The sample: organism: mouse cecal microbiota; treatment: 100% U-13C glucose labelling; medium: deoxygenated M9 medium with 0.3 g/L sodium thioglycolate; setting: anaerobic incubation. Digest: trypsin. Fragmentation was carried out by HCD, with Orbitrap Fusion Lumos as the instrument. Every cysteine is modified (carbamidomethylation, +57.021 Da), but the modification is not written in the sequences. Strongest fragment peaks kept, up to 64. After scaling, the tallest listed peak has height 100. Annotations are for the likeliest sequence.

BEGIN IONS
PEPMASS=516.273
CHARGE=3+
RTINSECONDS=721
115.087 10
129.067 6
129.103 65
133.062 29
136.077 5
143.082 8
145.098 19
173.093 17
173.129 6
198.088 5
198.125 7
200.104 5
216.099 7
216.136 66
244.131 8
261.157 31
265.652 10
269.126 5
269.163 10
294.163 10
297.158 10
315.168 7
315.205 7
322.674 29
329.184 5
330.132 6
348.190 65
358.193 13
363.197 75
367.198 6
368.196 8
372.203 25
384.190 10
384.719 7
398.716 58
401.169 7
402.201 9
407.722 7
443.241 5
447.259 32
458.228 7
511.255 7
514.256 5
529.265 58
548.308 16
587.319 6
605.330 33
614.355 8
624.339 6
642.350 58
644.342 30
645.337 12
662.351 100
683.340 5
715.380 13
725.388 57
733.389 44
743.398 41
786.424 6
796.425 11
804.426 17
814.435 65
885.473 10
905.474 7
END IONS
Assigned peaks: {"internal-AA-28": 115.087, "internal-AG": 129.067, "y1": 133.062, "internal-AA": 143.082, "internal-TA-28": 145.098, "internal-TA": 173.093, "internal-GGT-18": 198.088, "internal-SK-18": 198.125, "internal-AAG": 200.104, "internal-GGT": 216.099, "internal-SK": 216.136, "y2-17": 244.131, "y2": 261.157, "y5-18^2+": 265.652, "y6-18^2+": 294.163, "internal-GGTV": 315.168, "internal-VSK": 315.205, "y7-18^2+": 322.674, "b3": 329.184, "internal-AEE": 330.132, "y3": 348.190, "y8-18^2+": 358.193, "b7-18^2+": 363.197, "y8^2+": 367.198, "b7^2+": 372.203, "b8-18^2+": 398.716, "internal-AEEA": 401.169, "b8^2+": 407.722, "b9^2+": 443.241, "y4": 447.259, "b4": 458.228, "b5-18": 511.255, "b5": 529.265, "y5": 548.308, "y6-18": 587.319, "y6": 605.330, "a6": 614.355, "b6-18": 624.339, "b6": 642.350, "y7-18": 644.342, "y7": 662.351, "y8-18": 715.380, "b7-18": 725.388, "y8": 733.389, "b7": 743.398, "b8-18": 796.425, "y9": 804.426, "b8": 814.435, "b9": 885.473, "y10": 905.474}
Top candidate: KAEEAITAAGGTVSKN (confidence 99%)
Modified residues: none; Bond coverage: 13 of 15; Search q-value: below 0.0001